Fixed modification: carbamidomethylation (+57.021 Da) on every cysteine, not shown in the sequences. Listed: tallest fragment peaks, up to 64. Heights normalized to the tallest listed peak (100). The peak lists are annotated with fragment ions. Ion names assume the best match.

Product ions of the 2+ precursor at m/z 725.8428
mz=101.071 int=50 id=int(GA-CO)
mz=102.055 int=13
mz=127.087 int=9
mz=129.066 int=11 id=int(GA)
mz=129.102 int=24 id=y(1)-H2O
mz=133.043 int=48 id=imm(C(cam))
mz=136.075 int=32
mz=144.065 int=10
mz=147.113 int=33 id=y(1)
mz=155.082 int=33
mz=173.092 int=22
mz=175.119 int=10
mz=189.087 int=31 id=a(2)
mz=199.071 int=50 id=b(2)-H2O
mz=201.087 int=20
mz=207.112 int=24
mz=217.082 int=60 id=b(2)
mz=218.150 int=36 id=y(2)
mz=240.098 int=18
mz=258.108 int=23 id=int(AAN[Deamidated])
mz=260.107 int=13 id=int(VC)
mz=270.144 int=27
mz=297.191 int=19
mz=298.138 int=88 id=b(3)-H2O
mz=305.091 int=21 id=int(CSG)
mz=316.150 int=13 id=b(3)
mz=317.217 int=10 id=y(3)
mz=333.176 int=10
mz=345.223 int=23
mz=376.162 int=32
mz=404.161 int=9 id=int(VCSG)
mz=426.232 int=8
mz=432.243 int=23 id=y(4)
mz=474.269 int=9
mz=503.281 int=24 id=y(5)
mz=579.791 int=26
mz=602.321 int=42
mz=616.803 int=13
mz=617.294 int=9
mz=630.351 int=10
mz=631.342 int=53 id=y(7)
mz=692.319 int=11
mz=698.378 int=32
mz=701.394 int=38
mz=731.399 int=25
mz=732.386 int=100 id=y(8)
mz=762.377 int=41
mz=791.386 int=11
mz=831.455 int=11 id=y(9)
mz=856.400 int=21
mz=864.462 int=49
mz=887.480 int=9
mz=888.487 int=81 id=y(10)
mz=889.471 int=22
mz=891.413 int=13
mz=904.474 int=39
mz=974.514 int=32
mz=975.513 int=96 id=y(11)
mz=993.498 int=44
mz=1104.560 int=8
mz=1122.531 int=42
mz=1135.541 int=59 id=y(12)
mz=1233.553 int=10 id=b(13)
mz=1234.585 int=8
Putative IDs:
#1 DTVCSGVTGAAN[Deamidated]VAK [very high]
PTMs: deamidation on N12; Formula: C58H99N17O24S; Protein match: Perilipin-4 (PLIN4, Q96Q06); Organism: Homo sapiens; Neutral mass: 1449.671 Da; Residues whose order the peaks leave open: D1-T2, G9-A10

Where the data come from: Sample: Homo sapiens. The sample: material: omental adipose tissue; method: label-free, Q Exactive. The protease used was trypsin. Fragmentation = HCD.